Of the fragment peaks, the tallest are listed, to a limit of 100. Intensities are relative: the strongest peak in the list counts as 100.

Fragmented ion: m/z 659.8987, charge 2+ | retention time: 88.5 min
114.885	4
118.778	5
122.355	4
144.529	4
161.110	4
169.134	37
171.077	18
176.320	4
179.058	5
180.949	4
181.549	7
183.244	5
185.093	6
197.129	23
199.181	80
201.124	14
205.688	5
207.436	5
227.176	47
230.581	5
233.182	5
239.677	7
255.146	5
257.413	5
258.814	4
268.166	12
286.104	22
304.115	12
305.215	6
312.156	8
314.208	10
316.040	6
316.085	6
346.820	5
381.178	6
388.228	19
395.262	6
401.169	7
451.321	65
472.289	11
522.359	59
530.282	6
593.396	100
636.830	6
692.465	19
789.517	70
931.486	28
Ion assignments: y1 at 451.32, y2 at 522.36, y3 at 593.40, y4 at 692.47, y5 at 789.52, y5(2+) at 395.26, b2 at 227.18, b3 at 314.21, b5 at 530.28, a2 at 199.18, PV-CO internal at 169.13, PV internal at 197.13, LS internal at 201.12, PVA internal at 268.17, STD-H2O internal at 286.10, STD internal at 304.12, DPV internal at 312.16, STDP internal at 401.17, intact tag at 305.22
Top hit: LLSTDPVAAK(+304.21)
Certainty: 99%
Chemical formula: C53[13C]7H104N12[15N]2O18
Error: -0.0 ppm
Bonds covered: 7 of 9
Organism: Mus musculus
Measured neutral mass: 1317.783 Da

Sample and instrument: Species: Mus musculus. Experimental condition: strain: Ts65Dn x B6C3F1 offspring; material: cerebral cortex synaptic fraction; extract: Triton-insoluble synaptic fraction. Digested with trypsin. Instrument | Orbitrap Fusion.